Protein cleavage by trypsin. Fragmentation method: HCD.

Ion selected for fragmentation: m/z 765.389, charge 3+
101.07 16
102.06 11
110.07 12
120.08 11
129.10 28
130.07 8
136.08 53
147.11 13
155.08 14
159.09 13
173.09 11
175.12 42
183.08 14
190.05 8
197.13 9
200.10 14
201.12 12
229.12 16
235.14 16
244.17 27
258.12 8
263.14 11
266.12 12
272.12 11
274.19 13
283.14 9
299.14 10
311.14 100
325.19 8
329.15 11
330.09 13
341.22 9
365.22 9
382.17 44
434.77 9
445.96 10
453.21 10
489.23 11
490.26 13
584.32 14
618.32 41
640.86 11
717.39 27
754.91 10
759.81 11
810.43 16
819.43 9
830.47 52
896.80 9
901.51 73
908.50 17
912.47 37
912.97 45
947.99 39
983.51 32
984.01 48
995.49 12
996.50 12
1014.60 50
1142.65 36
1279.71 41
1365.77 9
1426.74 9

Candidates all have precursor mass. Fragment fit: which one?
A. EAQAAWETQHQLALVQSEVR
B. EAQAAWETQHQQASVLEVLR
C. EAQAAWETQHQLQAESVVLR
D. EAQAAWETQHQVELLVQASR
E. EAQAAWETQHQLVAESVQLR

Result: A, EAQAAWETQHQLALVQSEVR. Matched b and y ions: 16 for A, 10 for B, 11 for C, 10 for D and 11 for E.

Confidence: high, 99%
Fragment matches: 175.12 = y1; 274.19 = y2; 490.26 = y4; 618.32 = y5; 717.39 = y6; 830.47 = y7; 901.51 = y8; 1014.60 = y9; 1142.65 = y10; 1279.71 = y11; 754.91 = y13++; 819.43 = y14++; 912.47 = y15++; 947.99 = y16++; 983.51 = y17++; 329.15 = b3; 810.43 = y14-H2O++; 183.08 = b2-H2O; 311.14 = b3-H2O; 382.17 = b4-H2O; 453.21 = b5-H2O; 102.06 = a1; 173.09 = a2; 200.10 = internal-AQ; 201.12 = internal-EV-CO; 229.12 = internal-EV; 258.12 = internal-AW; 266.12 = internal-QH; 341.22 = internal-LVQ; 101.07 = imm(Q); 110.07 = imm(H); 159.09 = imm(W); 912.97 = y15++ isotope; 984.01 = y17++ isotope